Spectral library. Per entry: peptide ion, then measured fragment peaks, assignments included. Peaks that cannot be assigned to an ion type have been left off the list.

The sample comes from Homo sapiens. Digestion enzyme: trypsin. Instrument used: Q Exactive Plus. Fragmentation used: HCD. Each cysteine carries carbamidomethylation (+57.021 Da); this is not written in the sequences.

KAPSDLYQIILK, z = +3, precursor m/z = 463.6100
```
101.071 = 37 <imm. Q>
129.102 = 290 <y1-H2O>
130.086 = 195 <y1-NH3>
136.076 = 999 <imm. Y>
147.113 = 267 <y1>
200.139 = 115 <b2>
260.196 = 165 <y2>
373.280 = 103 <y3>
486.361 = 124 <y4>
499.249 = 246 <b5>
584.341 = 32 <a6>
594.322 = 31 <b6-H2O>
597.398 = 116 <y5-NH3>
612.335 = 179 <b6>
614.424 = 105 <y5>
777.485 = 115 <y6>
```
Confidence: 99%

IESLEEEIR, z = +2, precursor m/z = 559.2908
```
102.055 = 77 <imm. E>
158.092 = 21 <y1-NH3>
173.128 = 85 <int SL-CO>
175.119 = 131 <y1>
201.123 = 96 <int SL>
215.139 = 605 <a2>
217.081 = 10 <int ES>
243.134 = 370 <b2>
259.092 = 26 <int EE>
271.176 = 25 <y2-NH3>
288.203 = 158 <y2>
312.155 = 88 <b3-H2O>
330.166 = 97 <b3>
417.246 = 73 <y3>
459.208 = 11 <int ESLE>
546.288 = 164 <y4>
657.317 = 43 <y5-H2O>
675.330 = 275 <y5>
788.414 = 127 <y6>
857.439 = 29 <y7-H2O>
875.445 = 999 <y7>
986.477 = 99 <y8-H2O>
1004.488 = 285 <y8>
```
Confidence: 99%